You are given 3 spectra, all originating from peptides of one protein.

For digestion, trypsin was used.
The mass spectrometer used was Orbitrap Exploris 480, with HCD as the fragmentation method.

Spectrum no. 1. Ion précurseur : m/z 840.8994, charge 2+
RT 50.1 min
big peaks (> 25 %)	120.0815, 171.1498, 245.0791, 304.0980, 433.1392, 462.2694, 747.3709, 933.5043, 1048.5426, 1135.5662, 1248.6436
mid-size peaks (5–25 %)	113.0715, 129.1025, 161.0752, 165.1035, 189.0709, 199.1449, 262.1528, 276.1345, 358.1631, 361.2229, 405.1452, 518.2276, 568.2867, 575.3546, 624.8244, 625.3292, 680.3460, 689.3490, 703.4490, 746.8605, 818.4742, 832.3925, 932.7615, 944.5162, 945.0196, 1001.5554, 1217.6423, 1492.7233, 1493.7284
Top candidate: GMDELSDDDKLTVSR
Estimated confidence: 99%
Fragment matches: 161.0752: a2, 189.0709: b2, 245.0791: internal DE, 262.1528: y2, 304.0980: b3, 358.1631: internal DEL, 361.2229: y3, 405.1452: a4, 433.1392: b4, 462.2694: y4, 568.2867: y10²⁺, 575.3546: y5, 624.8244: y11²⁺, 625.3292: y11²⁺ M+1, 680.3460: y12-H2O²⁺, 689.3490: y12²⁺, 703.4490: y6, 746.8605: y13²⁺, 818.4742: y7, 933.5043: y8, 1048.5426: y9, 1135.5662: y10, 1248.6436: y11, 1492.7233: y13, 1493.7284: y13 M+1

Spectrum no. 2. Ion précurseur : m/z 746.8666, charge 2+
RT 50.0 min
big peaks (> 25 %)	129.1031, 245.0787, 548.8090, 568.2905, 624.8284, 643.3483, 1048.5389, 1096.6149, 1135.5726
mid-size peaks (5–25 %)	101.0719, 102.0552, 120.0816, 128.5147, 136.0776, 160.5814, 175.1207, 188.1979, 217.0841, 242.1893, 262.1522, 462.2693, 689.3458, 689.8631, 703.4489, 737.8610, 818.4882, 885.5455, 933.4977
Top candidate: DELSDDDKLTVSR
Estimated confidence: 99%
Fragment matches: 102.0552: immonium E, 175.1207: y1, 217.0841: a2, 242.1893: internal KL, 245.0787: b2, 262.1522: y2, 462.2693: y4, 568.2905: y10²⁺, 624.8284: y11²⁺, 689.3458: y12²⁺, 703.4489: y6, 737.8610: parent-H2O²⁺, 818.4882: y7, 933.4977: y8, 1048.5389: y9, 1135.5726: y10

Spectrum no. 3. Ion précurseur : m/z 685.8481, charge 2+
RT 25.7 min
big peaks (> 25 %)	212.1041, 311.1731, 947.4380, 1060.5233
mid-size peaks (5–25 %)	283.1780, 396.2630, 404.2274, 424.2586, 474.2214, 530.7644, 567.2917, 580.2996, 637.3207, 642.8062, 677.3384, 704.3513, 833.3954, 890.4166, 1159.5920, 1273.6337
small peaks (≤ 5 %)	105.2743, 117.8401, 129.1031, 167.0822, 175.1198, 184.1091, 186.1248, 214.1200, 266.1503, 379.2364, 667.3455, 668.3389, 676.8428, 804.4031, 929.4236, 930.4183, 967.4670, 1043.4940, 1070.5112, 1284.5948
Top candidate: PNVLGGEHYGTAR
Estimated confidence: 99%
Fragment matches: 175.1198: y1, 184.1091: a2, 186.1248: internal NV-CO, 212.1041: b2, 214.1200: internal NV, 283.1780: a3, 311.1731: b3, 396.2630: a4, 404.2274: y4, 424.2586: b4, 474.2214: y9²⁺, 530.7644: y10²⁺, 567.2917: y5, 580.2996: y11²⁺, 637.3207: y12²⁺, 667.3455: b7, 676.8428: parent-H2O²⁺, 677.3384: parent-NH3²⁺, 704.3513: y6, 804.4031: b8, 833.3954: y7, 890.4166: y8, 929.4236: y9-H2O, 930.4183: y9-NH3, 947.4380: y9, 967.4670: b9, 1043.4940: y10-NH3, 1060.5233: y10, 1159.5920: y11, 1273.6337: y12

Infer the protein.
ATP synthase subunit beta (atpD, A0A4P6I4U9, Solidesulfovibrio carbinolicus).

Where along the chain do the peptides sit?
PNVLGGEHYGTAR (357-369), GMDELSDDDKLTVSR (389-403), DELSDDDKLTVSR (391-403).

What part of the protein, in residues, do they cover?
28 of 470 residues (6%).